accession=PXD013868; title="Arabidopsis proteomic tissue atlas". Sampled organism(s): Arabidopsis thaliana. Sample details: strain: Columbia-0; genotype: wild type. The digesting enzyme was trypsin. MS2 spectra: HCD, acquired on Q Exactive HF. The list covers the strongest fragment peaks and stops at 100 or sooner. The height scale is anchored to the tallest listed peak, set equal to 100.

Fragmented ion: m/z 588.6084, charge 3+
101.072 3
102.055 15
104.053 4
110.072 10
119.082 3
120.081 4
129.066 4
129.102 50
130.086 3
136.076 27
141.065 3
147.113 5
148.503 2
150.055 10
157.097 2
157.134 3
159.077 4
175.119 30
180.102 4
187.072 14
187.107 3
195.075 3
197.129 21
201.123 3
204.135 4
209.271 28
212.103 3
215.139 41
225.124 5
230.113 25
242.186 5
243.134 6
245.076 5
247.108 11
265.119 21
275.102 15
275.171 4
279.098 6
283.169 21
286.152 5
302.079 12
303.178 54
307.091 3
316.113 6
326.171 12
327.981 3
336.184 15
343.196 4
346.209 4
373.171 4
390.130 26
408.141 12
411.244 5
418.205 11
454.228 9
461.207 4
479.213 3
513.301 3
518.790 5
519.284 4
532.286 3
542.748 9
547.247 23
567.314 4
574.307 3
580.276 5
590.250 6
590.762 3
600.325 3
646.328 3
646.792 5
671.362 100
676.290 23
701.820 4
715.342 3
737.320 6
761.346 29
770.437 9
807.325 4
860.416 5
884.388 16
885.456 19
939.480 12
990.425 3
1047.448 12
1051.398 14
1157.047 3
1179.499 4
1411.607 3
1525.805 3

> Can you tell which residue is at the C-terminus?
R = arginine.

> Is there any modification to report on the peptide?
Modifications to report: none.

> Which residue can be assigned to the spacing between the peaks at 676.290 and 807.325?
Observed difference: 131.035. Matching residue: methionine (M). Residue mass: 131.040.

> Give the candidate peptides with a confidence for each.
EITQIKEDMEEDQR
How sure: almost certain

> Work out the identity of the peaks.
imm. Q at 101.072; a1+ at 102.055; imm. M at 104.053; y1+ at 175.119; a2+ at 215.139; b2-H2O+ at 225.124; b2+ at 243.134; y4-H2O++ at 265.119; y2-NH3+ at 286.152; y2+ at 303.178; b3-H2O+ at 326.171; ITQ internal at 343.196; KED internal at 373.171; MEE internal at 390.130; y3+ at 418.205; b4-H2O+ at 454.228; y4+ at 547.247; b5-H2O+ at 567.314; y9++ at 590.250; y10++ at 646.792; y5+ at 676.290; y11-H2O++ at 701.820; y12++ at 761.346; y6+ at 807.325; b8-H2O+ at 939.480; y8+ at 1051.398; y9+ at 1179.499

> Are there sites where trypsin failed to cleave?
Cleavage did not occur after K6; the total is 1.

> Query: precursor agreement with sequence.
Taking 588.6087 as the calculated m/z, the error equals -0.6 ppm.

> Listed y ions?
y1, y2, y3, y4, y5, y6, y8, y9, y10 and y12.

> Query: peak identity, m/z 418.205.
The ion y3+ accounts for m/z 418.205: the last 3 residues (DQR), charge 1+.